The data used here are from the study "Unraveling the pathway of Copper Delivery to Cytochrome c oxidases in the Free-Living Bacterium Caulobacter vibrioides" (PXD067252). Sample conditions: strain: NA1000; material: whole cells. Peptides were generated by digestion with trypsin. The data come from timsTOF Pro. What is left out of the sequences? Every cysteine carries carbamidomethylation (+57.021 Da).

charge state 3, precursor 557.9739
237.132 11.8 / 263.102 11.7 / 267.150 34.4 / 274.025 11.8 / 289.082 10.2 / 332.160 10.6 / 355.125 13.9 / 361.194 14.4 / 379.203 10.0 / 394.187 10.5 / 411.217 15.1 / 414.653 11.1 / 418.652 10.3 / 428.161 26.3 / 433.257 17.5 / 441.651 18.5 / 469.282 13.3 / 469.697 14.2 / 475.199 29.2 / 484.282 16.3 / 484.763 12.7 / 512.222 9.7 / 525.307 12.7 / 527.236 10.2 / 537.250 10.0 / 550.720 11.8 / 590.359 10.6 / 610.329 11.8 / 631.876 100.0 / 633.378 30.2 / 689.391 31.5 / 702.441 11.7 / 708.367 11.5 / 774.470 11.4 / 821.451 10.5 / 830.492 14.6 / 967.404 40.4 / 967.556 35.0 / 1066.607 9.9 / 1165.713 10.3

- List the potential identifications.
  1. FFDPVVHQLVETLK	0.99

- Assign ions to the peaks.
  m/z 237.132: y4-NH3^2+
m/z 263.102: int. FD
m/z 267.150: a2
m/z 433.257: int. PVVH
m/z 484.282: y8^2+
m/z 525.307: y9-NH3^2+
m/z 631.876: y11^2+
m/z 689.391: y12^2+
m/z 702.441: y6
m/z 830.492: y7
m/z 967.556: y8

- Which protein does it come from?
  TetR-family transcriptional regulator (CCNA_00337, A0A0H3C524), residues 149 to 162.

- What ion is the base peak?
  The peak at m/z 631.876 comes from y11^2+, that is, the last 11 residues (PVVHQLVETLK), charge 2+.

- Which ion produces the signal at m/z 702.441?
  At m/z 702.441 the ion is y6, which denotes the last 6 residues (LVETLK), charge 1+.